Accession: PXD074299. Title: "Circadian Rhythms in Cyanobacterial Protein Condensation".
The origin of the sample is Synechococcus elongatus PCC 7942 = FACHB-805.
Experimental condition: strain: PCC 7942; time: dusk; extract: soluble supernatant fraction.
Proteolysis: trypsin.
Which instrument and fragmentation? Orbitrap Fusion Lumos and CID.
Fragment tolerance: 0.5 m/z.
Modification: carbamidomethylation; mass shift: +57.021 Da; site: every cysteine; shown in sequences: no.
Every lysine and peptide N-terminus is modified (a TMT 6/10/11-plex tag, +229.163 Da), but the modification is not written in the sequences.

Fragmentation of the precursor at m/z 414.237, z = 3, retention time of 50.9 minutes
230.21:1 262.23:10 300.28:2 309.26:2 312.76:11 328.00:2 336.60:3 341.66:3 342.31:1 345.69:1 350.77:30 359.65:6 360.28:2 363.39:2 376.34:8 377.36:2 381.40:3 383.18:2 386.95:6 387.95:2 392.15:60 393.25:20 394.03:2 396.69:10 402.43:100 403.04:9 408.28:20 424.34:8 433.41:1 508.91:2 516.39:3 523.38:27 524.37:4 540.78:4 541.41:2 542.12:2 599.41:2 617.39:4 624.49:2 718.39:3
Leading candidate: ASQTTM[+15.9949]K [99%]
Formula: C46[13C]8H95N11[15N]2O17S
Monoisotopic mass: 1239.6899 Da
Matched intensity: 34%
Precursor neutral mass: 1239.689 Da
Fragment annotation:
230.21 1 n/a
262.23 10 y2++
300.28 2 n/a
309.26 2 n/a
312.76 11 y3++
328.00 2 n/a
336.60 3 n/a
341.66 3 n/a
342.31 1 n/a
345.69 1 n/a
350.77 30 b5-H2O++
359.65 6 n/a
360.28 2 n/a
363.39 2 y4++
376.34 8 y1
377.36 2 y1 13C
381.40 3 n/a
383.18 2 n/a
386.95 6 n/a
387.95 2 n/a
392.15 60 n/a
393.25 20 n/a
394.03 2 n/a
396.69 10 n/a
402.43 100 n/a
403.04 9 n/a
408.28 20 prec-H2O+++
424.34 8 b6-H2O++
433.41 1 n/a
508.91 2 n/a
516.39 3 b3
523.38 27 y2
524.37 4 y2 13C
540.78 4 n/a
541.41 2 n/a
542.12 2 n/a
599.41 2 n/a
617.39 4 b4
624.49 2 n/a
718.39 3 b5